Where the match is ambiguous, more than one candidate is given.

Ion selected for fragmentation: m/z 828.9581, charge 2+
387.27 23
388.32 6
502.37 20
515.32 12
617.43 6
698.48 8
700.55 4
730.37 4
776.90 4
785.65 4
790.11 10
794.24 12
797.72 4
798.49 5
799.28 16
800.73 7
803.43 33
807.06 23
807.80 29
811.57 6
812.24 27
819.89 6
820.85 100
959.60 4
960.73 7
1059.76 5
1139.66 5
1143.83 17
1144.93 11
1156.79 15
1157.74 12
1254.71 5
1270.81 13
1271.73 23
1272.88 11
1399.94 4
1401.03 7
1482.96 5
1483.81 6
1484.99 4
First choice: TRAANAITKNNDLVR
Est. probability: 0.99
Calculated monoisotopic mass: 1655.9067 Da
Explained intensity: 46%
Bond coverage: 8 of 14
From protein: Tropomodulin-3 (Tmod3, Q9JHJ0)
Species: Mus musculus
Marked peaks:
387.27 23 y3
388.32 6 y3 iso1
502.37 20 y4
515.32 12 ?
617.43 6 ?
698.48 8 b7
700.55 4 y13^2+
730.37 4 y6
776.90 4 ?
785.65 4 ?
790.11 10 ?
794.24 12 ?
797.72 4 ?
798.49 5 ?
799.28 16 b8
800.73 7 ?
803.43 33 ?
807.06 23 ?
807.80 29 ?
811.57 6 ?
812.24 27 ?
819.89 6 ?
820.85 100 precursor-17^2+
959.60 4 y8
960.73 7 ?
1059.76 5 ?
1139.66 5 ?
1143.83 17 y10
1144.93 11 y10 iso1
1156.79 15 ?
1157.74 12 ?
1254.71 5 ?
1270.81 13 b12
1271.73 23 ?
1272.88 11 ?
1399.94 4 y13
1401.03 7 ?
1482.96 5 b14
1483.81 6 b14 iso1
1484.99 4 ?

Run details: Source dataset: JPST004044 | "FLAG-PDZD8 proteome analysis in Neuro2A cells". The specimen is from Mus musculus. Experimental condition: strain: Neuro2A; material: cells; extract: FLAG immunoprecipitate. The sample was digested using trypsin. Instrument of acquisition: LTQ Orbitrap. Low-resolution MS/MS; allow 0.5 m/z on fragment masses.